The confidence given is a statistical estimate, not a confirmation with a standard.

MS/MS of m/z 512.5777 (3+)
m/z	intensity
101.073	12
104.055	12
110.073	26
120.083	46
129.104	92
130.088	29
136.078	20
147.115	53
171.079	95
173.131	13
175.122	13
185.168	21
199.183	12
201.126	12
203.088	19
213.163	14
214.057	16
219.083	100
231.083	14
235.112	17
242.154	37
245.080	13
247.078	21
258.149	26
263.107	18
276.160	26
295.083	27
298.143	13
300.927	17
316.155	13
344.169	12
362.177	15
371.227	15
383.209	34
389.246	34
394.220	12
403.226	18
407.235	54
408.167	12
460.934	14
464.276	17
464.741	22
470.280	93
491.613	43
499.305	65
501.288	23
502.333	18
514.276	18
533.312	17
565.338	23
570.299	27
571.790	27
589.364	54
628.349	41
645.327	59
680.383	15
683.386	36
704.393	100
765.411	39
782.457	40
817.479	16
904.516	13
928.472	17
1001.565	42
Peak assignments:
104.06 immonium M
110.07 immonium H
120.08 immonium F
136.08 immonium Y
175.12 y1
219.08 a2
247.08 b2
362.18 int FDV
383.21 y6^2
464.74 y7^2
499.31 y4
514.28 y8^2
571.79 y9^2
628.35 y5
645.33 y10^2
765.41 y6
928.47 y7
Suggested sequence: DMFDVYHEPINR (0.99)
Modifications: none | Theoretical neutral mass: 1534.6875 Da | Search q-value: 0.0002 | Protein match: Heme chaperone HemW (hemN, A0A1D2LDX4) | Residues: 333-344 | Organism: Brochothrix thermosphacta
Another precursor seems to contribute: M[Oxidation]M[Oxidation]IKPSIDSLLEK (3+, m/z 512.95): y1 147.12, y2 276.16, b2 295.08, y3 389.25, b3 408.17, y4 502.33, y5 589.36, y6 704.39, y7 817.48, y8 904.52, y9 1001.57

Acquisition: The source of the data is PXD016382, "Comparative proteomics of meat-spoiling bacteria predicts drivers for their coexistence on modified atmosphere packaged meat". The sample: material: bacterial cells; medium: meat simulation medium; time: exponential growth phase. Peptides were produced with trypsin as the protease. Instrument: Q Exactive HF-X, HCD.